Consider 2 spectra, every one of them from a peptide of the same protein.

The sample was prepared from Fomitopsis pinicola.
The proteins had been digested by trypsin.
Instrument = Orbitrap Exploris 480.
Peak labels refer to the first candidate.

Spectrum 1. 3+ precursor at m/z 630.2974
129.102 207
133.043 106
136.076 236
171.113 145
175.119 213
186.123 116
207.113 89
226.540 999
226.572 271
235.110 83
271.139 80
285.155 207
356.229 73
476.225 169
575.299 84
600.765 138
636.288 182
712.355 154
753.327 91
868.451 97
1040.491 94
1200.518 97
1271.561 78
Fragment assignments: y1 +R at 175.119, y3 +WD at 476.225, y4 +V at 575.299, y5 +H at 712.355, y7 +GV at 868.451, y9 +GD at 1040.491, y10 +C(+57.02) at 1200.518, y10(2+) at 600.765, y11 +A at 1271.561, y11(2+) at 636.288, y13(2+) +YA at 753.327, b2 +LG at 171.113, b3 +N at 285.155, internal-YA-28 at 207.113, internal-YA at 235.110, internal-GNV at 271.139, immonium C(cam) at 133.043, immonium Y at 136.076
ID: LGNVYAAC(+57.02)GDGVHVWDR
Chance of being right: 99%

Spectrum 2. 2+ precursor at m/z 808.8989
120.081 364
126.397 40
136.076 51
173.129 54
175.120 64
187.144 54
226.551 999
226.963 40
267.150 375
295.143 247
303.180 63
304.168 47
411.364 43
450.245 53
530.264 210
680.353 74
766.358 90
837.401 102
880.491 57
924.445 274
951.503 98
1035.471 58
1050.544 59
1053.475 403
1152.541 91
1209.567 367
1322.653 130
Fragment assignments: y1 +R at 175.120, y3 +AG at 303.180, y4 +F at 450.245, y7 +NMA at 766.358, y8 +A at 837.401, y9 +S at 924.445, y10 +E at 1053.475, y11 +V at 1152.541, y12 +G at 1209.567, y13 +L at 1322.653, b2 +FF at 295.143, y10-18 at 1035.471, a2 at 267.150, immonium F at 120.081
ID: FFLGVESANMAFAGR
Chance of being right: 99%

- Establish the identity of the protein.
  SMP-30/Gluconolactonase/LRE-like region domain-containing protein (FOMPIDRAFT_1133117, S8DNY4, Fomitopsis schrenkii).

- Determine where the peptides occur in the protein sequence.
  LGNVYAACGDGVHVWDR (348-364), FFLGVESANMAFAGR (372-386).

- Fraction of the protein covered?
  The protein has 412 residues and they cover 32 of them (8%).